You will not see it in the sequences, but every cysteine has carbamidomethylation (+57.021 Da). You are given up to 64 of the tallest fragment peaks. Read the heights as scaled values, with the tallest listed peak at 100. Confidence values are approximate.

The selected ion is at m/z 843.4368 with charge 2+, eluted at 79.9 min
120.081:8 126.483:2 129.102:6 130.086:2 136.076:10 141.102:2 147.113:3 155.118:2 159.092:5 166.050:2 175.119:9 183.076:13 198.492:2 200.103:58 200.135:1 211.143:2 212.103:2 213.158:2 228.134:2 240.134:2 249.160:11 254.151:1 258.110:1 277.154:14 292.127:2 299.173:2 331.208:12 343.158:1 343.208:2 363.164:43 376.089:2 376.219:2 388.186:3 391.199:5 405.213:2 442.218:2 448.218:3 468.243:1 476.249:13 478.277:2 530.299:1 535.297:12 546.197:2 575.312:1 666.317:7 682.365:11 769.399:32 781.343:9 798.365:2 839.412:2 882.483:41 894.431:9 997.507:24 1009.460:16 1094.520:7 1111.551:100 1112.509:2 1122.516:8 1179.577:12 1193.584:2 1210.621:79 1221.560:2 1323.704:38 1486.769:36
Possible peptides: {"AQYLVNDLSFGFGVR": "high, 99%"}
Mods: none
Formula: C78H116N20O22
Error: +1.0 ppm
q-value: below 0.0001
Source protein: L-type lectin-like domain-containing protein (SMACR_02261, A0A8S8ZJP9)
Location: 17-31
Residues whose order the peaks leave open: A1-Q2, G13-V14
Assignments: y10 at 1111.55, y11 at 1210.62, b2 at 200.10, b3 at 363.16, y8 at 882.48, y12 at 1323.70, y13 at 1486.77, y7 at 769.40, y9 at 997.51, internal-YL at 277.15, b4 at 476.25, b2-NH3 at 183.08, y5 at 535.30, y3 at 331.21, y6 at 682.37, internal-YL-CO at 249.16, immonium Y at 136.08, y1 at 175.12, immonium F at 120.08, y10-NH3 at 1094.52, y11-NH3 at 1193.58, internal-QY at 292.13, y4 at 478.28, internal-QYL at 405.21, internal-LV at 213.16, internal-YLV at 376.22, b5 at 575.31, internal-NDL at 343.16

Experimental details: Sample source (organism): Sordaria macrospora. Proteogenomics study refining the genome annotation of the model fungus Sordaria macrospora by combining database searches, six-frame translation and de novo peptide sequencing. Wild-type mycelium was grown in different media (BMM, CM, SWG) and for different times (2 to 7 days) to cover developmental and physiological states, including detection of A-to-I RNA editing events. The sample: strain: R19027 (wild type); genotype: wild type; genome: PRJNA391581; material: mycelium; time: 7 days; medium: BMM liquid medium; method: trypsin digestion, pH 8. Protease used: trypsin.